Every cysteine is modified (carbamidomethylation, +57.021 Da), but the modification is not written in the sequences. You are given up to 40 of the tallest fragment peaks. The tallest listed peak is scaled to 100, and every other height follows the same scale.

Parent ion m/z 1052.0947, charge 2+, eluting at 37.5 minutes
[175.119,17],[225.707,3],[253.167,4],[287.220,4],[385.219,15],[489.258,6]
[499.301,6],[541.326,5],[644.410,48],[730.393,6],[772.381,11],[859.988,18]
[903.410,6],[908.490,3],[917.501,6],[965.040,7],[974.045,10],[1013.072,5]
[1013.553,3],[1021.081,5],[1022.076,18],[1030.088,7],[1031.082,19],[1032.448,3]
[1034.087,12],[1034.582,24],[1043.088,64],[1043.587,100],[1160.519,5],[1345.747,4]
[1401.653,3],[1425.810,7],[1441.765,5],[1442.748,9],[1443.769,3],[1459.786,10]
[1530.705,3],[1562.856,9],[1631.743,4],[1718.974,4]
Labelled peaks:
175.12 → y_1
644.41 → y_6
1425.81 → y_14
1562.86 → y_15
1718.97 → y_16
859.99 → y_16++
917.50 → y_17++
385.22 → b_3
541.33 → b_4
1459.79 → b_13
730.39 → b_13++
908.49 → b_17++
965.04 → b_18++
253.17 → b_2-NH3
1441.77 → b_13-H2O
1442.75 → b_13-NH3
1043.09 → p-H2O++
1043.59 → p-NH3++
Possible sequences:
1. IRDRHPQVTAVADTAALIR - 0.90
Modified residues: none; Explained intensity: 67%; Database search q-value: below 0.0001; Measured neutral mass: 2102.175 Da; Residues the ladder does not order: I1-R2, P6-D13, T14-L17

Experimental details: Material from Streptomyces peucetius subsp. caesius was analysed. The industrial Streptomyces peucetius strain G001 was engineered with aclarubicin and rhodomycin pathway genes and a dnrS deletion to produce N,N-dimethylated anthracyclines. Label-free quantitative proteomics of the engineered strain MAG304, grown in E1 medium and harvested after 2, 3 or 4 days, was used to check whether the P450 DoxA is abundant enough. Proteins were digested with trypsin. For these measurements the instrument was Q Exactive HF and fragmentation was done by HCD.